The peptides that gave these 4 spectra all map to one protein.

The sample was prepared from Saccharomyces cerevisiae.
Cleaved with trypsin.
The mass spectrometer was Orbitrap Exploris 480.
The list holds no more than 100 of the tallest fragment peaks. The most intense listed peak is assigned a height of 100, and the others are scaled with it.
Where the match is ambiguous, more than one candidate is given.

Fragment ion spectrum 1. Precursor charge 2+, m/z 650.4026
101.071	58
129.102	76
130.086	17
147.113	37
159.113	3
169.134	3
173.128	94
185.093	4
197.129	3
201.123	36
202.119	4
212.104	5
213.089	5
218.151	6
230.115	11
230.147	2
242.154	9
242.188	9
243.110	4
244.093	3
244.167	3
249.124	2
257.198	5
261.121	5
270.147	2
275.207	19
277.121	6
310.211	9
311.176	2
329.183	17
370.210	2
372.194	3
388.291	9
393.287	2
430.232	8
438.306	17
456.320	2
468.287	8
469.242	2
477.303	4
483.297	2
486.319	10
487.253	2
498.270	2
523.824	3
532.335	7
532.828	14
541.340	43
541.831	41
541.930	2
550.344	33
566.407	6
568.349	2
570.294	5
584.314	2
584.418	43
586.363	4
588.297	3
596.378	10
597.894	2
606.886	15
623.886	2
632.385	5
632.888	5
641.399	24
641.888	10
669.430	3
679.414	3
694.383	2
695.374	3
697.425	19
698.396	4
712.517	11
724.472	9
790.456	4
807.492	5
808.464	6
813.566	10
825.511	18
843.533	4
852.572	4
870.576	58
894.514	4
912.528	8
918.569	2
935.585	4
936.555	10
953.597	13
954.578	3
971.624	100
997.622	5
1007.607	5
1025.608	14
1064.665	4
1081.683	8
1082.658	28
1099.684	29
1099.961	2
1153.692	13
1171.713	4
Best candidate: SLQTGTKPVLKK
Confidence: 0.99
Peak annotations: 147.11 [y1], 275.21 [y2], 388.29 [y3], 584.42 [y5], 712.52 [y6], 813.57 [y7], 870.58 [y8], 971.62 [y9], 486.32 [y9(2+)], 1099.68 [y10], 550.34 [y10(2+)], 606.89 [y11(2+)], 201.12 [b2], 329.18 [b3], 430.23 [b4], 487.25 [b5], 588.30 [b6], 912.53 [b9], 1025.61 [b10], 1153.69 [b11], 129.10 [y1-18], 130.09 [y1-17], 257.20 [y2-18], 852.57 [y8-18], 953.60 [y9-18], 477.30 [y9-18(2+)], 1081.68 [y10-18], 1082.66 [y10-17], 541.34 [y10-18(2+)], 541.83 [y10-17(2+)], 311.18 [b3-18], 469.24 [b5-18], 570.29 [b6-18], 698.40 [b7-18], 894.51 [b9-18], 1007.61 [b10-18], 568.35 [b11-18(2+)], 173.13 [a2], 641.40 [parent-18(2+)], 641.89 [parent-17(2+)], 169.13 [int. PV-28], 197.13 [int. PV], 202.12 [int. QT-28], 212.10 [int. QT-18], 230.12 [int. QT], 242.19 [int. LK], 310.21 [int. PVL], 438.31 [int. KPVL], 101.07 [imm Q]

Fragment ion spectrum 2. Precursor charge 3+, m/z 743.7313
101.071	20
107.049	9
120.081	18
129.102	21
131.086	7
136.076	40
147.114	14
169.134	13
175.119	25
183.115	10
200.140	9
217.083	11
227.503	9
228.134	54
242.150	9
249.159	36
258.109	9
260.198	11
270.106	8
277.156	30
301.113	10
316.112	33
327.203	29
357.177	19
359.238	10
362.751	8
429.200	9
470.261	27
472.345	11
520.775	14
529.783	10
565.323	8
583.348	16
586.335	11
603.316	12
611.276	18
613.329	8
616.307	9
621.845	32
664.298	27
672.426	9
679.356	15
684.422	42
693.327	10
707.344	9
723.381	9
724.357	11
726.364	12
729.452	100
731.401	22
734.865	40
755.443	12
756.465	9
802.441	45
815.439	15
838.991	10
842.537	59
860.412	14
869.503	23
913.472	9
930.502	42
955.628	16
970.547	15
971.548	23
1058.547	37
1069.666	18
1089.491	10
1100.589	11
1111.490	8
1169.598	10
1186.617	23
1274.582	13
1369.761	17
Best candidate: LYESGNPVNDANLLGAEVLIK
Confidence: 0.99
Peak annotations: 147.11 [y1], 260.20 [y2], 472.35 [y4], 672.43 [y6], 729.45 [y7], 842.54 [y8], 955.63 [y9], 1069.67 [y10], 1369.76 [y13], 1058.55 [y20(2+)], 277.16 [b2], 664.30 [b6], 860.41 [b8], 1089.49 [b10], 1274.58 [b12], 129.10 [y1-18], 249.16 [a2], 242.15 [int. LGA], 258.11 [int. GAE], 301.11 [int. NDA], 357.18 [int. GAEV], 611.28 [int. PVNDAN], 136.08 [imm Y]

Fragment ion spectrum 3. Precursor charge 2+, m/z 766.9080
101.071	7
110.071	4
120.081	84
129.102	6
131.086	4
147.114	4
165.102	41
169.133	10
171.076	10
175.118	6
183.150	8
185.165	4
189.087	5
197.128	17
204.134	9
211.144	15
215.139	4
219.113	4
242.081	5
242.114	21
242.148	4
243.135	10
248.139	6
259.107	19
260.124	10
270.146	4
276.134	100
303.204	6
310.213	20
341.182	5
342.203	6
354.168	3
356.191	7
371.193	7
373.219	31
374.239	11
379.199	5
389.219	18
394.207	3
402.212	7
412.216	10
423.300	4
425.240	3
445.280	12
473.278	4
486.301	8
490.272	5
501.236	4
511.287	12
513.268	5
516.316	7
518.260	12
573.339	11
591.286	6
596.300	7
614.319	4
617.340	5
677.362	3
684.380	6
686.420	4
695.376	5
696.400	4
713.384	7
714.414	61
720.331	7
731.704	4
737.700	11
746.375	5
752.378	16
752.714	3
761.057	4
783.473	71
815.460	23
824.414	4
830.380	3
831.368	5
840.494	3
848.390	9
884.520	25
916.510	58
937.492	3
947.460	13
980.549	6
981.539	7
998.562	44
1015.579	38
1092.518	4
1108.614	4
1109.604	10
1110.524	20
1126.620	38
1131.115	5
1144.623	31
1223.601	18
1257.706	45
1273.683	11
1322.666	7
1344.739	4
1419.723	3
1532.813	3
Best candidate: STAFQNTPLSLPTR
Confidence: 0.99
Peak annotations: 175.12 [y1], 373.22 [y3], 486.30 [y4], 573.34 [y5], 686.42 [y6], 783.47 [y7], 884.52 [y8], 998.56 [y9], 1126.62 [y10], 1273.68 [y11], 1344.74 [y12], 189.09 [b2], 260.12 [b3], 356.19 [y3-17], 980.55 [y9-18], 981.54 [y9-17], 1108.61 [y10-18], 1109.60 [y10-17], 171.08 [b2-18], 242.11 [b3-18], 1532.81 [parent], 101.07 [imm Q], 120.08 [imm F]

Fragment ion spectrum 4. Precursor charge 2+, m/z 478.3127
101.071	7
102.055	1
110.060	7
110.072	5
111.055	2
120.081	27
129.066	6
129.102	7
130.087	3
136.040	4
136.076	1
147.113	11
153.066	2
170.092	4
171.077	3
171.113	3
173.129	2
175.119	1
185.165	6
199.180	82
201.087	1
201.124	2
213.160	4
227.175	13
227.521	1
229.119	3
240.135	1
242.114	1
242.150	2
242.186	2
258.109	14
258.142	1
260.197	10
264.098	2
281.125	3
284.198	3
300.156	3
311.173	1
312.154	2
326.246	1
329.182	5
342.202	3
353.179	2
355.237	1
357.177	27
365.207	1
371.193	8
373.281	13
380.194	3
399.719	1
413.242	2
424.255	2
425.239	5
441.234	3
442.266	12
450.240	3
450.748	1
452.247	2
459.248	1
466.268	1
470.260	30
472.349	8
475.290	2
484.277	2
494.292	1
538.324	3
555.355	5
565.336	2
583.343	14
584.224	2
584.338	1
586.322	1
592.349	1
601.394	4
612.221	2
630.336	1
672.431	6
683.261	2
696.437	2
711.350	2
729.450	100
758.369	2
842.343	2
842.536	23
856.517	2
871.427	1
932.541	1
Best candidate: LLGAEVLIK
Confidence: 0.99
Peak annotations: 147.11 [y1], 260.20 [y2], 373.28 [y3], 472.35 [y4], 601.39 [y5], 672.43 [y6], 729.45 [y7], 842.54 [y8], 227.18 [b2], 284.20 [b3], 355.24 [b4], 484.28 [b5], 583.34 [b6], 696.44 [b7], 129.10 [y1-18], 130.09 [y1-17], 242.19 [y2-18], 466.27 [b5-18], 565.34 [b6-18], 199.18 [a2], 101.07 [int. GA-28], 129.07 [int. GA], 171.11 [int. LG], 185.17 [int. VL-28], 201.09 [int. AE], 201.12 [int. EV-28], 213.16 [int. VL], 229.12 [int. EV], 242.15 [int. LGA], 258.11 [int. GAE], 300.16 [int. AEV], 326.25 [int. VLI], 342.20 [int. EVL], 357.18 [int. GAEV], 371.19 [int. LGAE], 413.24 [int. AEVL], 102.06 [imm E]

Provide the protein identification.
Cytochrome b-c1 complex subunit 1, mitochondrial (COR1, P07256).

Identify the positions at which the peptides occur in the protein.
STAFQNTPLSLPTR (166-179), SLQTGTKPVLKK (229-240), LYESGNPVNDANLLGAEVLIK (377-397), LLGAEVLIK (389-397).

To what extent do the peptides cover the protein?
They account for 47 of the protein's 457 residues (10%).